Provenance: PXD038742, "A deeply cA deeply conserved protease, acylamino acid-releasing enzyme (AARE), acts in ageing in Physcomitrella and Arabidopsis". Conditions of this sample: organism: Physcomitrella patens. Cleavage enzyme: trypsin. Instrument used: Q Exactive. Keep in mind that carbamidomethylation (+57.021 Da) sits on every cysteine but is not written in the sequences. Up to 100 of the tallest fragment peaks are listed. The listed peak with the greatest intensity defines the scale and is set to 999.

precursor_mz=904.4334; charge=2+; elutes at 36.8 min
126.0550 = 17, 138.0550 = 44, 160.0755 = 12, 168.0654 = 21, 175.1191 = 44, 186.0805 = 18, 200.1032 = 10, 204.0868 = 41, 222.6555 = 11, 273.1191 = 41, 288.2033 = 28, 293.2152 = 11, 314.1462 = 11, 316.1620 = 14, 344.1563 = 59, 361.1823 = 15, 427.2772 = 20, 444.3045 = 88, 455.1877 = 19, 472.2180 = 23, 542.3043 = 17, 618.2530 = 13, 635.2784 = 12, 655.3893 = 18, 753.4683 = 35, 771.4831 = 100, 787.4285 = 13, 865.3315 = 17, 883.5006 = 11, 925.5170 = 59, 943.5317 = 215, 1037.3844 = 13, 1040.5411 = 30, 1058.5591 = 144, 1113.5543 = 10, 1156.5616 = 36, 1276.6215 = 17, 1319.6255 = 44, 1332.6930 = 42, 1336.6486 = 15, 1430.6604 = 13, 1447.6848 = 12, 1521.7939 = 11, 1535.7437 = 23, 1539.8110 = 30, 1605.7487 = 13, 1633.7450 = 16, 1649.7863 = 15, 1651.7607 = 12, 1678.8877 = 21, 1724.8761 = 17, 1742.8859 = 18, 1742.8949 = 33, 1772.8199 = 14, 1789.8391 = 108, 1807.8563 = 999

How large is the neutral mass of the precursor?
Mass (neutral) 1806.852 Da, computed as (m/z − 1.00728) × 2.

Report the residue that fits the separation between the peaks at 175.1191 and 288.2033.
A difference of 113.0842 is observed; it matches leucine or isoleucine (L/I), residue mass 113.0841.

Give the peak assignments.
175.1191 y1 | 288.2033 y2 | 444.3045 y3 | 771.4831 y6 | 943.5317 y8 | 1058.5591 y9 | 1336.6486 y11 | 1535.7437 y13 | 1649.7863 y14 | 273.1191 b3 | 344.1563 b4 | 472.2180 b5 | 635.2784 b6 | 865.3315 b8 | 1037.3844 b10 | 1633.7450 b15 | 427.2772 y3-NH3 | 542.3043 y4-NH3 | 655.3893 y5-NH3 | 753.4683 y6-H2O | 925.5170 y8-H2O | 1040.5411 y9-H2O | 1156.5616 y10-NH3 | 1319.6255 y11-NH3 | 1447.6848 y12-NH3 | 455.1877 b5-NH3 | 618.2530 b6-NH3 | 316.1620 a4 | 1605.7487 a15 | 1807.8563 precursor | 200.1032 internal-AQ | 314.1462 internal-NAQ

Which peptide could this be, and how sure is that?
{"ASNAQYDDGDVLDRLR": 0.99}

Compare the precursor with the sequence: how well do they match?
The deviation from the calculated m/z of 904.4321 is +1.4 ppm.

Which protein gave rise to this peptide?
Gamma-tubulin complex component (LOC112276873, A0A7I4CK88, Physcomitrium patens), residues 605 to 620; number of other genes with the same peptide: 1.

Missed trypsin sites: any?
Number missed: 1, directly after R14.